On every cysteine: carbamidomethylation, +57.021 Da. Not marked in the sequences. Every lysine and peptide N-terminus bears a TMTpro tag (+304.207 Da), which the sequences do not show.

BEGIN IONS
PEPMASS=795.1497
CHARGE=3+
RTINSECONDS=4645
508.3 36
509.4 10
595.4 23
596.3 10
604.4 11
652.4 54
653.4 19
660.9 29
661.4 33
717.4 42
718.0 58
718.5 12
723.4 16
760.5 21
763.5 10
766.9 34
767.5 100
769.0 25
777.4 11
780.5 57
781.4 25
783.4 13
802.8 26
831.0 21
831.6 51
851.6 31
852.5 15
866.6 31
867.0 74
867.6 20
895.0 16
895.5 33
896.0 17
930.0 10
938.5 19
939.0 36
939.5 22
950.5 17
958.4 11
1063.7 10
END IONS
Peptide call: AAVVHAGSPLLIVAGAGSGK
Posterior probability: 90%
Alternatives: n/a
Chemical formula: C95[13C]14H185N25[15N]4O29
Calculated mass: 2382.4244 Da
Mass error: +1.2 ppm
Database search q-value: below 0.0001
Measured neutral mass: 2382.427 Da
Order not shown by the fragments: A1-L10, G19-K20
Peak annotations:
- y2, 508.3
- y3, 595.4
- y4, 652.4
- y5, 723.4
- y6, 780.5
- y7, 851.6
- y8, 950.5
- y9, 1063.7
- b10++, 604.4
- b11++, 660.9
- b12++, 717.4
- b13++, 766.9
- b14++, 802.8
- b15++, 831.0
- b16++, 866.6
- b17++, 895.5
- b18++, 939.0
- y6-NH3, 763.5
- y2 M+1, 509.4
- y3 M+1, 596.3
- y4 M+1, 653.4
- y6 M+1, 781.4
- y7 M+1, 852.5

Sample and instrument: Species: Streptomyces formicae. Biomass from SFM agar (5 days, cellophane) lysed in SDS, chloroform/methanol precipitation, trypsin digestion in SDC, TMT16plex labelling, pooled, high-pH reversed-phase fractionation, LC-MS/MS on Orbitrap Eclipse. Proteolytic enzyme: trypsin. Setup: Orbitrap Eclipse, CID. Fragment m/z values are accurate only to about 0.5.